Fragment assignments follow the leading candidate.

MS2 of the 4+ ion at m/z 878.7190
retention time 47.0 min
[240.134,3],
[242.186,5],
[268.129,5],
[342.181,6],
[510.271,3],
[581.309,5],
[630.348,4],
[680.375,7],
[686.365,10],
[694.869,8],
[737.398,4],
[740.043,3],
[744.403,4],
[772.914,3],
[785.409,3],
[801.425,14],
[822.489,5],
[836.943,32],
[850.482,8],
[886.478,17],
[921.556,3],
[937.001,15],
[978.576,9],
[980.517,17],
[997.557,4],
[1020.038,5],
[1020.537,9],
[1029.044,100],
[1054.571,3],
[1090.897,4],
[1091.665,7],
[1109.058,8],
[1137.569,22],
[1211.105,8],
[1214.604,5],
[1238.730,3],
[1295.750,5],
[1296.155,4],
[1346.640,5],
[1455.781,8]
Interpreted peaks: 630.348 y11++; 694.869 y12++ +E; 744.403 y13++ +V; 801.425 y14++ +N; 836.943 y15++ +A; 886.478 y16++ +V; 937.001 y17++ +T; 980.517 y18++ +S; 1029.044 y19++ +P; 686.365 y19+++; 1109.058 y20++ +C[+57.0215]; 1137.569 y21++ +G; 1211.105 y22++ +F; 1296.155 y24++ +GL; 1090.897 y31+++; 242.186 b2+ +LK; 822.489 b8+; 921.556 b9+ +V; 978.576 b10+ +G; 1091.665 b11+ +L; 1238.730 b12+ +F; 1295.750 b13+ +G; 1455.781 b14+ +C[+57.0215]; 785.409 y6-NH3+; 1020.038 y19-H2O++; 1020.537 y19-NH3++; 240.134 int. PAA; 342.181 int. PPF; 510.271 int. PPFPA; 581.309 int. PPFPAA
Likeliest peptide: LKPPFPAAVGLFGC[+57.0215]PSTVANVETVSVAPTIC[+57.0215]RR
Match confidence: 99%
Could also be: -
Mods: carbamidomethylation on C14 and carbamidomethylation on C31 | Molecular formula: C157H255N43O44S2 | Theoretical neutral mass: 3510.8480 Da | Backbone bonds with an ion: 16 of 32 | From protein: NADH dehydrogenase [ubiquinone] flavoprotein 1, mitochondrial (CTHT_0040970, G0SA46) | Residues: 251-283 | Neutral mass: 3510.847 Da | Order not fixed by the main ion series: L1-K2, P3-A8, T23-R33

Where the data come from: Biological source: Thermochaetoides thermophila. Mitochondrial complex I was purified from the thermophilic fungus Chaetomium thermophilum for a cryo-EM structure study. A single proteomic run checks the protein composition of the purified complex. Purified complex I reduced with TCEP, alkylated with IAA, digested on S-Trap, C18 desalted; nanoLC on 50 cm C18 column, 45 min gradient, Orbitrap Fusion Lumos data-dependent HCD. Protein cleavage by trypsin. Fragmentation: HCD; instrument: Orbitrap Fusion Lumos.